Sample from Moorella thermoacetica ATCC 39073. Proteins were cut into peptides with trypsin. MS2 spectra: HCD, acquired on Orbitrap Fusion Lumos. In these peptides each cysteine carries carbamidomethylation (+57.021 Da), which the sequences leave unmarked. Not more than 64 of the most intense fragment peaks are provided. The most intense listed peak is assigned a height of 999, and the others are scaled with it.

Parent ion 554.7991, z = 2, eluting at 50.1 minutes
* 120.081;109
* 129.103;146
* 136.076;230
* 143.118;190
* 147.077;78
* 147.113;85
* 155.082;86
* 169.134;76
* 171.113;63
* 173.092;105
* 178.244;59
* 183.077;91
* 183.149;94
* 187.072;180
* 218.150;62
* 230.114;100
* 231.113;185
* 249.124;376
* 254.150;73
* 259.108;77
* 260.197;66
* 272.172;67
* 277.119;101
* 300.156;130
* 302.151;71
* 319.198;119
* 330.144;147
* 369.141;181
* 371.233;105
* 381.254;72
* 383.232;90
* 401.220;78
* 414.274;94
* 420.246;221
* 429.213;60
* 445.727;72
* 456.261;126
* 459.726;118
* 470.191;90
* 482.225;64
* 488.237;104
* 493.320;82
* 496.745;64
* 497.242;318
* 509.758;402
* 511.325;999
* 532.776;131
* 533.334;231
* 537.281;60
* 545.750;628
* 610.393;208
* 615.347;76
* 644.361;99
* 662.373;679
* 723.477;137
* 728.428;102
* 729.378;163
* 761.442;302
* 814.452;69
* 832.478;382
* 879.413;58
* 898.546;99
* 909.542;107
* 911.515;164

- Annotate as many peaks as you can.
  m/z 147.113: y1
m/z 218.150: y2
m/z 319.198: y3
m/z 420.246: y4
m/z 533.334: y5
m/z 662.373: y6
m/z 761.442: y7
m/z 832.478: y8
m/z 277.119: b2
m/z 129.103: y1-18
m/z 644.361: y6-18
m/z 259.108: b2-18
m/z 330.144: b3-18
m/z 429.213: b4-18
m/z 249.124: a2
m/z 300.156: internal-AVE
m/z 120.081: imm F

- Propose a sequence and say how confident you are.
  EFAVEITTAK (secure)
Probable co-eluting peptide: EAGELVPPGLK [z=2] - y2 260.197, y4 414.274, y5 511.325, y6 610.393, y7 723.477, y9 909.542